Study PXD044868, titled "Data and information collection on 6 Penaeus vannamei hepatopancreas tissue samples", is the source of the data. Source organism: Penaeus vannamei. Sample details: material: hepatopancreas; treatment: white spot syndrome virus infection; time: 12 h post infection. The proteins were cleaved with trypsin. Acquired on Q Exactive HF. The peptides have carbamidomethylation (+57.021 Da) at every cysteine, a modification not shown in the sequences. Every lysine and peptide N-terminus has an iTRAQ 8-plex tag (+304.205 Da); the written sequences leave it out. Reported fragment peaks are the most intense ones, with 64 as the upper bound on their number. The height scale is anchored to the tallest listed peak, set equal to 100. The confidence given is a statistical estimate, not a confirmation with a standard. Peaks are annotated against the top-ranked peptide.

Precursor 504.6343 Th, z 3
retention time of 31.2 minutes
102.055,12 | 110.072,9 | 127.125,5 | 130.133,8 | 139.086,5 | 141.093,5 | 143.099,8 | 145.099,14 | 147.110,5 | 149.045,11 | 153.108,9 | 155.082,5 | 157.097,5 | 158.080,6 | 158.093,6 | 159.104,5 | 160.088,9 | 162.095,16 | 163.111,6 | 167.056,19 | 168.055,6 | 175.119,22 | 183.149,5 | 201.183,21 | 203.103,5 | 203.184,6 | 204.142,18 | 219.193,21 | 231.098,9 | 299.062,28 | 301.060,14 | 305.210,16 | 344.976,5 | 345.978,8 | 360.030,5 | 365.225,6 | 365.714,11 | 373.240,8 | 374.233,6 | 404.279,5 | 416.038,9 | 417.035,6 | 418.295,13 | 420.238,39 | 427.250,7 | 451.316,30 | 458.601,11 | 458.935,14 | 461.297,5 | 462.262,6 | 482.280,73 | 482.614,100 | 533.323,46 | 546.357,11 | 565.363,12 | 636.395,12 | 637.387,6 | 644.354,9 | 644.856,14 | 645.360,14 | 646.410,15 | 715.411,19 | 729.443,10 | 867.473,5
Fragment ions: 102.055: imm. E, 305.210: cleaved tag, 420.238: b1, 451.316: y1, 533.323: b2, 565.363: y2, 636.395: y3, 646.410: b3, 729.443: b4-H2O
Interpretation: DLITEANK [near certain]
Error: -0.4 ppm
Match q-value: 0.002
Protein: Cysteine--tRNA ligase, cytoplasmic (C7M84_014394, A0A3R7QHD6)
Residues whose order the peaks leave open: T4-E5